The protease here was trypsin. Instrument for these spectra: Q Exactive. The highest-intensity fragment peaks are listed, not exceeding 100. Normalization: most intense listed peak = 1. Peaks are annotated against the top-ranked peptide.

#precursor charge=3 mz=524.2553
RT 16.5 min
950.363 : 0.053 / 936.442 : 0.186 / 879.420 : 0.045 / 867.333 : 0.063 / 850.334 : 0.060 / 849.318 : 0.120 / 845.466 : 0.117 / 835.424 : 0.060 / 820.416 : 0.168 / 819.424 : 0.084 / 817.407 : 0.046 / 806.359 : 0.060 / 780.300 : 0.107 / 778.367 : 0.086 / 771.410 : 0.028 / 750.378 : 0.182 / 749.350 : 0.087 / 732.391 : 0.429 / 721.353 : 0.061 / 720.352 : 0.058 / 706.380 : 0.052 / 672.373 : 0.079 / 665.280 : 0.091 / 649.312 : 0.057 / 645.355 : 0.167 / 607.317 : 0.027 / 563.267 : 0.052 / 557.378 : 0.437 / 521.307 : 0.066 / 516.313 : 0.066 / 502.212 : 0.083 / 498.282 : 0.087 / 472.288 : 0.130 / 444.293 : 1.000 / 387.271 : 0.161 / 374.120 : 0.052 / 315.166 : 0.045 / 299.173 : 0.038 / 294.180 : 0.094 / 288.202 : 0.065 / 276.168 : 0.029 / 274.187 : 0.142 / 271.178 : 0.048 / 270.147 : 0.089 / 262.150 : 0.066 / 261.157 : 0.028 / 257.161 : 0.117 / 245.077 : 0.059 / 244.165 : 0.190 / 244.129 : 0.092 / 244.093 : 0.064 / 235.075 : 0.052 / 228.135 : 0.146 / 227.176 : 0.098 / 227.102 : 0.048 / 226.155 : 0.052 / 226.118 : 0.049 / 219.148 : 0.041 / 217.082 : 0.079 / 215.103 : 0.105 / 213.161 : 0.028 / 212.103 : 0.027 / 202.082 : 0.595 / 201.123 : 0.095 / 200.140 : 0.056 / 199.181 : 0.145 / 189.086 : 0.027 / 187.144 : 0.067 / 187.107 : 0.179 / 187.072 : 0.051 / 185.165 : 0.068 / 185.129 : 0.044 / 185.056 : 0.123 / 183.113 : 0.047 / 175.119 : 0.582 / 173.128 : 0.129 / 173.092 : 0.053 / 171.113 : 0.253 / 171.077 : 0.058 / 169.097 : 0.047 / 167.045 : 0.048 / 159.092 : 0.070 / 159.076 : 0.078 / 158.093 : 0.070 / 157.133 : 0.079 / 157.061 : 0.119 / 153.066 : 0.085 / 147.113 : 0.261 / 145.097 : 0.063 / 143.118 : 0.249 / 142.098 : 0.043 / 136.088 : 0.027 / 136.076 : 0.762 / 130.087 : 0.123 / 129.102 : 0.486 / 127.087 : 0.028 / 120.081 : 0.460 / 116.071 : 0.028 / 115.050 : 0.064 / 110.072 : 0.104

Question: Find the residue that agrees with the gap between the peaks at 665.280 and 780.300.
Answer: Observed 115.020, residue mass 115.027, matched to aspartate (D).

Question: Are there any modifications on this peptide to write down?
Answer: Yes, the peptide has oxidation on M8.

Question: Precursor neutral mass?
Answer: 1569.744 Da, calculated as (m/z − 1.00728) × 3.

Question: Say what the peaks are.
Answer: 175.119 y1 +R, 274.187 y2 +V, 387.271 y3 +I, 444.293 y4 +G, 557.378 y5 +I, 244.129 b2 +KD, 502.212 b4 +EE, 665.280 b5 +Y, 780.300 b6 +D, 867.333 b7 +S, 158.093 y1-NH3, 257.161 y2-NH3, 226.118 b2-H2O, 227.102 b2-NH3, 849.318 b7-H2O, 374.120 internal-DEE, 136.076 imm Y

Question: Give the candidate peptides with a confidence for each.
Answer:
  KDEEYDSM(+15.99)IGIVR 0.98

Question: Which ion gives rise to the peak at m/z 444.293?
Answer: The peak at m/z 444.293 is y4: the last 4 residues (GIVR), charge 1+.

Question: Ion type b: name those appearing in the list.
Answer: b2, b4, b5, b6 and b7.

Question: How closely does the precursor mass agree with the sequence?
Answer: A theoretical m/z of 524.2521 puts the error at +6.1 ppm.

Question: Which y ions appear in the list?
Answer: y1, y2, y3, y4 and y5.